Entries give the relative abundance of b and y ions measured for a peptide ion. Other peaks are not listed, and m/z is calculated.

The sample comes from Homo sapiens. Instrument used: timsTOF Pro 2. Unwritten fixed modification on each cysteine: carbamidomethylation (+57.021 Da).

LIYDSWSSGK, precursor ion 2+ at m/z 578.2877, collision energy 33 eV
378.198	59	y4
564.278	39	y5
651.310	66	y6
766.337	100	y7
929.400	69	y8
1042.484	77	y9

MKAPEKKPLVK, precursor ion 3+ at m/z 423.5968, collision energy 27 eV
356.758	100	y6++
456.318	41	y4
841.551	77	y7
938.603	38	y8
1009.640	71	y9

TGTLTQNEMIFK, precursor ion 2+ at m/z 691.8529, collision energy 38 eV
294.181	43	y2
373.208	49	b4
407.265	60	y3
538.306	38	y4
667.348	52	y5
716.357	24	b7
781.391	34	y6
909.450	100	y7
976.440	34	b9
1010.498	69	y8
1089.525	69	b10
1123.582	60	y9
1224.629	7	y10
1281.651	93	y11

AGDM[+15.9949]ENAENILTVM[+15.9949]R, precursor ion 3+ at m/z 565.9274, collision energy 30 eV
322.154	26	y2
391.128	47	b4
421.223	43	y3
520.171	26	b5
522.270	100	y4
634.214	10	b6
635.354	85	y5
705.251	6	b7
748.439	37	y6
812.869	4	y14++
834.293	56	b8
862.482	40	y7
948.336	28	b9
991.524	4	y8
1061.420	11	b10
1176.604	4	y10

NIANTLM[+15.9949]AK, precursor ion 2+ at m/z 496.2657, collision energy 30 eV
218.150	22	y2
228.134	25	b2
365.185	40	y3
478.269	25	y4
514.262	21	b5
579.317	26	y5
693.360	50	y6
764.397	100	y7
774.381	21	b7
877.481	16	y8

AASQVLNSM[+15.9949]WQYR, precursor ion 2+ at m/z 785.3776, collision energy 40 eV
457.241	86	b5
652.320	45	y4
799.356	67	y5
886.388	70	y6
1000.431	86	y7
1113.515	100	y8
1212.583	63	y9

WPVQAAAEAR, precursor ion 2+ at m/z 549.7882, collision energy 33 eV
246.156	43	y2
284.139	32	b2
375.199	22	y3
383.208	57	b3
446.236	49	y4
511.266	21	b4
517.273	35	y5
588.310	65	y6
653.341	32	b6
716.369	100	y7
815.437	66	y8
853.420	20	b8
912.490	87	y9